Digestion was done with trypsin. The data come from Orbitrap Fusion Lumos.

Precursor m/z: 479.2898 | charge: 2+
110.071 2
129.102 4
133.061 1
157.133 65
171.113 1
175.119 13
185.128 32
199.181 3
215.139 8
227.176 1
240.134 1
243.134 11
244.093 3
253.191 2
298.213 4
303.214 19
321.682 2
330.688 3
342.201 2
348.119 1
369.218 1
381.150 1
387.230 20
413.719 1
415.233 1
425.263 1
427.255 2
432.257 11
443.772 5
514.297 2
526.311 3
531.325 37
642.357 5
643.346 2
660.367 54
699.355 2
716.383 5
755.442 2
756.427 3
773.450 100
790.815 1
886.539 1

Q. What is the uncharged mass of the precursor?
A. The value is 956.565 Da, the product of (m/z − 1.00728) and 2.

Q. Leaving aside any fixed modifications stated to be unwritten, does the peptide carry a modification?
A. Nope.

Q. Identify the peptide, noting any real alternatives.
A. AILEVEKR
ID confidence: confident
Could also be: none

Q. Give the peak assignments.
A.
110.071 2 unassigned
129.102 4 unassigned
133.061 1 unassigned
157.133 65 a2
171.113 1 unassigned
175.119 13 y1
185.128 32 b2
199.181 3 internal IL-CO
215.139 8 internal LE-CO
227.176 1 internal IL
240.134 1 unassigned
243.134 11 internal LE
244.093 3 unassigned
253.191 2 unassigned
298.213 4 b3
303.214 19 y2
321.682 2 y5-H2O 2+
330.688 3 y5 2+
342.201 2 internal LEV
348.119 1 unassigned
369.218 1 unassigned
381.150 1 unassigned
387.230 20 y6 2+
413.719 1 unassigned
415.233 1 y3-NH3
425.263 1 unassigned
427.255 2 b4
432.257 11 y3
443.772 5 y7 2+
514.297 2 y4-NH3
526.311 3 unassigned
531.325 37 y4
642.357 5 y5-H2O
643.346 2 y5-NH3
660.367 54 y5
699.355 2 unassigned
716.383 5 unassigned
755.442 2 y6-H2O
756.427 3 y6-NH3
773.450 100 y6
790.815 1 unassigned
886.539 1 y7

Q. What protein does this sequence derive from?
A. Mannonate dehydratase (uxuA, A5FC71), residues 337 to 344.